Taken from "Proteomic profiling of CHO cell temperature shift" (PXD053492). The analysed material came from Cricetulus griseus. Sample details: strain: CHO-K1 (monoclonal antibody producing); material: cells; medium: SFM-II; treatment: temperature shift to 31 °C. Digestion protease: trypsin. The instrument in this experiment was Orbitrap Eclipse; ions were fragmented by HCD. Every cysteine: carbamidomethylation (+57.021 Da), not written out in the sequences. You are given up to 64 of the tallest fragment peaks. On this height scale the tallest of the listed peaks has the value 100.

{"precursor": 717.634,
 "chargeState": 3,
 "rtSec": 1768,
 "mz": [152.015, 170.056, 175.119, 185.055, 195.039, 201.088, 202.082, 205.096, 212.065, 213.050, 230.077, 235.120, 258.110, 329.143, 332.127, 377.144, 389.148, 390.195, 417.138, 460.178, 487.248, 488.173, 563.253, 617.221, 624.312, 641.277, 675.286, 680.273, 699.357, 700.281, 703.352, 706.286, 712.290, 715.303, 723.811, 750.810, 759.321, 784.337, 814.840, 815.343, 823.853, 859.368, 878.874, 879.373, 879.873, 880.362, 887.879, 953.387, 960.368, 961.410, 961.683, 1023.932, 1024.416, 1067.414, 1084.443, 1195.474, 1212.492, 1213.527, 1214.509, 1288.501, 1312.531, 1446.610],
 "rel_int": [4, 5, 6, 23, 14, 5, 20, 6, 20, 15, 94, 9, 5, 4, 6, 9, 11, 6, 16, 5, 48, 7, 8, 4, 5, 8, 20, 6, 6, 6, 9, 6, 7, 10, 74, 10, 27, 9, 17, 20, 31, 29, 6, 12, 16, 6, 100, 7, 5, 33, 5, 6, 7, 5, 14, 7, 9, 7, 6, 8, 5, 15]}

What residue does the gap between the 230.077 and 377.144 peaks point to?
The separation is 147.067, consistent with phenylalanine (F) at residue mass 147.068.

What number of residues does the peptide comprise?
Number of residues: 19.

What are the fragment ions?
390.195 y3 +NEK, 487.248 y4 +P, 624.312 y5 +H, 784.337 y6 +C, 1084.443 y9 +NGE, 1212.492 y10 +Q, 675.286 y11^2 +H, 1446.610 y12 +P, 723.811 y12^2, 759.321 y13^2 +A, 823.853 y14^2 +E, 859.368 y15^2 +A, 887.879 y16^2 +G, 961.410 y17^2 +F, 641.277 y17^3, 230.077 b2 +DN, 377.144 b3 +F, 235.120 y4-H2O^2, 953.387 y8-NH3, 1067.414 y9-NH3, 1195.474 y10-NH3, 715.303 y12-NH3^2, 750.810 y13-NH3^2, 814.840 y14-H2O^2, 815.343 y14-NH3^2, 878.874 y16-H2O^2, 879.373 y16-NH3^2, 212.065 b2-H2O, 213.050 b2-NH3, 417.138 b4-NH3, 488.173 b5-NH3, 617.221 b6-NH3, 202.082 a2, 201.088 internal-AE, 205.096 internal-FG, 329.143 internal-GAEA, 879.873 y16-NH3^2+i

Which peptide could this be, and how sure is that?
DNFGAEAPHQNGECHPNEK (prob. 99%)